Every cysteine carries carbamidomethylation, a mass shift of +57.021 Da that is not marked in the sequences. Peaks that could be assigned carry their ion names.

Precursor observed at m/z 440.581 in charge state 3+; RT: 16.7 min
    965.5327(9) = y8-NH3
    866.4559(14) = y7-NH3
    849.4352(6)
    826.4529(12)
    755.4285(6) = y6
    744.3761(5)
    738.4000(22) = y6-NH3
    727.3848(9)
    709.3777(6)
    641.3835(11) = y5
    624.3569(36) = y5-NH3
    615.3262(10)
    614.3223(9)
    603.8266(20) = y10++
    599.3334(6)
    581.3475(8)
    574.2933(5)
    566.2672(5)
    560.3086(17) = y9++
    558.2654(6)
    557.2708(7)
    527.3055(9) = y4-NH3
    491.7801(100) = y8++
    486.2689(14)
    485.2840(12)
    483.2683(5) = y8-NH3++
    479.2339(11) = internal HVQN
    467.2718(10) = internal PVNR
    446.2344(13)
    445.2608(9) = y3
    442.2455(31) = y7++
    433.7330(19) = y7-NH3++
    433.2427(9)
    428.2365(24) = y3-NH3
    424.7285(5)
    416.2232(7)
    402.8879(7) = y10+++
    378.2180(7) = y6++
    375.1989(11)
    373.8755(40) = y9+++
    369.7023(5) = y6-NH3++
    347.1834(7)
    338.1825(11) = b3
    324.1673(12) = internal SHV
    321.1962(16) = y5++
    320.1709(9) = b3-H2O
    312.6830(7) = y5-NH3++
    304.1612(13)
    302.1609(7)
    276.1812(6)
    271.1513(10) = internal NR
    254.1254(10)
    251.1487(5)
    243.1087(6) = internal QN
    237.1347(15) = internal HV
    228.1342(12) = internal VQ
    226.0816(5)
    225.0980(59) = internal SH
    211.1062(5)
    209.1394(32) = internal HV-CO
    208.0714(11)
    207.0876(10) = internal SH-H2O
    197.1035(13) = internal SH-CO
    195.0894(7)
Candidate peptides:
- LSHVQNPVNRR (99%)
Mods: none
Chemical formula: C55H94N22O16
Share of listed intensity explained: 72%
Bonds covered: 7 of 10
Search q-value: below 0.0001
Species: Leishmania mexicana
Neutral mass: 1318.721 Da

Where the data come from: The biological material was derived from Leishmania mexicana MHOM/GT/2001/U1103. Proteolysis: trypsin. Run on Q Exactive, fragmented with HCD.